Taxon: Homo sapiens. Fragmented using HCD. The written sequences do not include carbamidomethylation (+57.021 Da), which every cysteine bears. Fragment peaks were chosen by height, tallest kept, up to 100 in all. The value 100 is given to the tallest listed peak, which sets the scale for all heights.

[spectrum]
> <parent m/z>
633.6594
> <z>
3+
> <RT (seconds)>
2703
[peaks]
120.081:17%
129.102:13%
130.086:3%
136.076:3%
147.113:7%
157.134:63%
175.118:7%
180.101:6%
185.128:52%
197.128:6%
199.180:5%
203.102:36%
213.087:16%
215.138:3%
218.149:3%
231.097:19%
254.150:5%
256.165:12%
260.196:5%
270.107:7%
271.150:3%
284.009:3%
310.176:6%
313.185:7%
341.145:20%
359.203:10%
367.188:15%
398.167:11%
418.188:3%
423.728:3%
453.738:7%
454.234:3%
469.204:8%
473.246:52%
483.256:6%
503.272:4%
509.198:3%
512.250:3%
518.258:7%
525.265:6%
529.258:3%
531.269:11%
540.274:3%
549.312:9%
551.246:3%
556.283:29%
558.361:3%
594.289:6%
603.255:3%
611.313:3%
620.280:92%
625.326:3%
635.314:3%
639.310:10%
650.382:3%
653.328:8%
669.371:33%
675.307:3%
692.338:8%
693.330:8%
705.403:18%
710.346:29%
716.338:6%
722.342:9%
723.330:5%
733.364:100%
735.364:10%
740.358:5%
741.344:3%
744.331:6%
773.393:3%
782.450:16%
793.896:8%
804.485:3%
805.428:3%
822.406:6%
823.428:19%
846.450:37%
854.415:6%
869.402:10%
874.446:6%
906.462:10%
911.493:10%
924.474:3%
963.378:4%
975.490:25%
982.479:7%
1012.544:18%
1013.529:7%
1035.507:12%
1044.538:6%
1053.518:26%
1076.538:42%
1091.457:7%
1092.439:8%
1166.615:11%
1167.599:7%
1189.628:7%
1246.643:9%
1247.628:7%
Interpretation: ALAGPDQGITEILM(+15.99)NRPS (99%)
PTMs: oxidation on M14
Monoisotopic mass: 1897.9568 Da
Mass error: -0.2 ppm
Bond coverage: 14 of 17
Source protein: Enoyl-CoA hydratase domain-containing protein 2, mitochondrial (ECHDC2, Q86YB7)
Protein's organism: Homo sapiens
Residues whose order the peaks leave open: A1-L2, P5-D6, P17-S18
Identified fragments: 157.134 = a(2)+, 185.128 = b(2)+, 197.128 = int(IT-H2O), 203.102 = y(2)+, 213.087 = int(PD), 215.138 = int(IT), 231.097 = int(TE), 256.165 = b(3)+, 270.107 = int(GPD), 271.150 = int(NR), 313.185 = b(4)+, 341.145 = int(PDQ), 359.203 = y(3)+, 367.188 = y(6)++, 398.167 = int(GPDQ), 418.188 = int(M(+15.99)NR), 423.728 = y(7)++, 473.246 = y(4)+, 525.265 = b(6)+, 531.269 = int(LM(+15.99)NR), 556.283 = y(5)-CH4SO+, 603.255 = y(5)-NH3+, 620.280 = y(5)+, 625.326 = a(7)+, 635.314 = b(7)-H2O+, 653.328 = b(7)+, 669.371 = y(6)-CH4SO+, 692.338 = b(8)-H2O+, 710.346 = b(8)+, 716.338 = y(6)-NH3+, 733.364 = y(6)+, 782.450 = y(7)-CH4SO+, 793.896 = y(14)++, 822.406 = y(15)++, 823.428 = b(9)+, 846.450 = y(7)+, 906.462 = b(10)-H2O+, 911.493 = y(8)-CH4SO+, 924.474 = b(10)+, 975.490 = y(8)+, 1012.544 = y(9)-CH4SO+, 1035.507 = b(11)-H2O+, 1053.518 = b(11)+, 1076.538 = y(9)+, 1166.615 = b(12)+, 1189.628 = y(10)+, 1246.643 = y(11)+